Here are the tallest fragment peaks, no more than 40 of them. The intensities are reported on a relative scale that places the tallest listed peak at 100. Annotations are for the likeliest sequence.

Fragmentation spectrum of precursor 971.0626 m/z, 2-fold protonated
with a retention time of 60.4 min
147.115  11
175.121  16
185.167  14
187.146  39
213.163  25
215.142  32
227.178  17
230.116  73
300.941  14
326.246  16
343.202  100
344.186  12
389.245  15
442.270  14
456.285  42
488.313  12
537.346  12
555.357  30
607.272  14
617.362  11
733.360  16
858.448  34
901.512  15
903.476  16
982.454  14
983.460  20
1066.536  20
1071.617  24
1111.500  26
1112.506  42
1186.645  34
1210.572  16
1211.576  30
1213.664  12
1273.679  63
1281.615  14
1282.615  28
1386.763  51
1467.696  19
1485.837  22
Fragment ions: 147.115 y1, 185.167 int LV-CO, 213.163 int LV, 227.178 int LL, 230.116 b2, 326.246 int LLV, 343.202 b3, 389.245 y3, 456.285 b4, 488.313 y4, 537.346 b5-H2O, 555.357 b5, 617.362 y5, 901.512 y8, 1071.617 y10, 1186.645 y11, 1273.679 y12, 1386.763 y13, 1485.837 y14
Proposed peptides:
1. TQLLVLSN[+0.9840]GLGNIEVIEK - 99%
Modified residues: deamidation on N8; Monoisotopic mass: 1940.0830 Da; Explained intensity: 57%; Backbone bonds with an ion: 12 of 17; Measured neutral mass: 1940.111 Da; Order not fixed by the main ion series: T1-Q2, G9-L10, G11-I13, I16-E17

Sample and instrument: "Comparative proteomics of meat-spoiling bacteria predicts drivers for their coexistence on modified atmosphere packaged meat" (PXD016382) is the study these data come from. Recorded for this sample: material: bacterial cells; medium: meat simulation medium; time: exponential growth phase. The proteins had been digested by trypsin. Precursors were fragmented using HCD; instrument: Q Exactive HF-X.